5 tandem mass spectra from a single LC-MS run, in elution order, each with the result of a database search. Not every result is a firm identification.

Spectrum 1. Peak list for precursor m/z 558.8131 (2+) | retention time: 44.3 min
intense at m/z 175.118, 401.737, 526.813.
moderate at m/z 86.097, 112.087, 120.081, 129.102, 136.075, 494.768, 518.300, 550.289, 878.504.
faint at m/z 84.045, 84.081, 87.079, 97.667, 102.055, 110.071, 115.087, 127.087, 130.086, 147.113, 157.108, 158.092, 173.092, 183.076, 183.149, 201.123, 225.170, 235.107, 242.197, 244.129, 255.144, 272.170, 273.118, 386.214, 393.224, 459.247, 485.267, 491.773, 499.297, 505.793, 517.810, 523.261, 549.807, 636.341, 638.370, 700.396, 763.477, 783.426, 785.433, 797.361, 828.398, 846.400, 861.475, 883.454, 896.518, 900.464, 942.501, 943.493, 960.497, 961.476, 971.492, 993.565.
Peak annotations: none
What it could be: no reliable match

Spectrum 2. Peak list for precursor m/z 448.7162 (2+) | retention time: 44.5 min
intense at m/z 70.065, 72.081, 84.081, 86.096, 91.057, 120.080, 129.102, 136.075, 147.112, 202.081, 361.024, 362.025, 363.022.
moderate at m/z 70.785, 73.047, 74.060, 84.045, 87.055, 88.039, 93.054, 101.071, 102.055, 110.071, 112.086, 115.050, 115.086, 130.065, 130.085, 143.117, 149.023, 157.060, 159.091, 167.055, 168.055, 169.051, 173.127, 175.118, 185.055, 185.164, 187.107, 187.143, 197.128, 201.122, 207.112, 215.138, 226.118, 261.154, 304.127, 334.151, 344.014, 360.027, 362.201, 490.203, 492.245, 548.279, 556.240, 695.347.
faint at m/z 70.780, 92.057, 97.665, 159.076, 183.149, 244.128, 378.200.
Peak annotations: none
What it could be: none found

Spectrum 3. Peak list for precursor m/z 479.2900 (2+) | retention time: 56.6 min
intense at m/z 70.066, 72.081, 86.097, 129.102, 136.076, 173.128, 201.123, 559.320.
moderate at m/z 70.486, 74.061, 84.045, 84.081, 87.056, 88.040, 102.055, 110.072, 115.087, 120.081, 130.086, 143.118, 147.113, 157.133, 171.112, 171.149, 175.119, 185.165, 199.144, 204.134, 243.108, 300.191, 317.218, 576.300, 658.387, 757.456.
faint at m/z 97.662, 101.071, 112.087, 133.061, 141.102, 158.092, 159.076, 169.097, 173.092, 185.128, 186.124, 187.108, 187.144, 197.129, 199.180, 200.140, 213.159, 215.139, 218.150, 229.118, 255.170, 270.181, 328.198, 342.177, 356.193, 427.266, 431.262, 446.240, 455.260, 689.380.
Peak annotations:
- 72.081: imm V
- 84.081: imm K-17
- 86.097: imm L/I
- 87.056: imm N
- 129.102: y1-18
- 130.086: y1-17
- 143.118: int(IG-28)
- 147.113: y1
- 171.112: int(IG)
- 171.149: int(VV-28)
- 173.128: a2
- 185.165: int(IV-28)
- 186.124: y2-18
- 187.108: y2-17
- 199.144: int(VV)
- 201.123: b2
- 204.134: y2
- 213.159: int(IV)
- 243.108: int(GAN)
- 300.191: b3
- 317.218: y3
- 342.177: int(VGAN)
- 356.193: int(GANI)
- 431.262: y4
- 559.320: y6
- 658.387: y7
- 757.456: y8
What it could be:
* SIVVGANIGK (confidence 0.98)
Molecular formula: C42H76N12O13 | Intensity explained: 71% | Order not fixed by the main ion series: S1-I2, G5-A6

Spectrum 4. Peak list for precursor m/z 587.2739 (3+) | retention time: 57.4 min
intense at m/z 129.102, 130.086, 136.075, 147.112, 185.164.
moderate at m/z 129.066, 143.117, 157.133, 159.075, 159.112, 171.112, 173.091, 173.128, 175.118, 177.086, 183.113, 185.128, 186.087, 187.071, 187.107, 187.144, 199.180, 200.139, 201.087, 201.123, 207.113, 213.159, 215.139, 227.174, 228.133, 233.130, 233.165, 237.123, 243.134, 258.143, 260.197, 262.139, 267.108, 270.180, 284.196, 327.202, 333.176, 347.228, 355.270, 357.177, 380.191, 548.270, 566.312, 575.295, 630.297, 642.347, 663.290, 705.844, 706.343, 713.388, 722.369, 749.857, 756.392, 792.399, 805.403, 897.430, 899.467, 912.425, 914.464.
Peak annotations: none
What it could be: no confident match

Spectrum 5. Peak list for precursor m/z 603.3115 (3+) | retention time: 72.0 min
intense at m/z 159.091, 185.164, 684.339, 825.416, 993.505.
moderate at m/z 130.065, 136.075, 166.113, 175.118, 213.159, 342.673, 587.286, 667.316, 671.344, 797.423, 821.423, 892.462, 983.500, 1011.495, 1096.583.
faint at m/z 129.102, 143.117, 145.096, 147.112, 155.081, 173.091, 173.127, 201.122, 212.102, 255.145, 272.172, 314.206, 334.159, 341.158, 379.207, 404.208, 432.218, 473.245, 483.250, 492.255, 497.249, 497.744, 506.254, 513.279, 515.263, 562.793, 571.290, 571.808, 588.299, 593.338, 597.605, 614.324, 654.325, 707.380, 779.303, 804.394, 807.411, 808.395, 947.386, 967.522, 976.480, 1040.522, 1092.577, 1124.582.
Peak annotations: none
What it could be: none found

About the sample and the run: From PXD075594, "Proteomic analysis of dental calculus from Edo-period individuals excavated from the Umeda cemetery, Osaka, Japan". Calculus (<10 mg) decalcified with EDTA (Tryps-IN protocol); EDTA supernatant and washed pellet fractions digested with trypsin and Lys-C, C18 StageTip cleanup; LC-MS/MS on Orbitrap Q Exactive Plus. Sample details: organism: Homo sapiens; material: dental calculus (archaeological). Proteins were cut into peptides with trypsin. Instrument = Q Exactive Plus; fragmentation = HCD.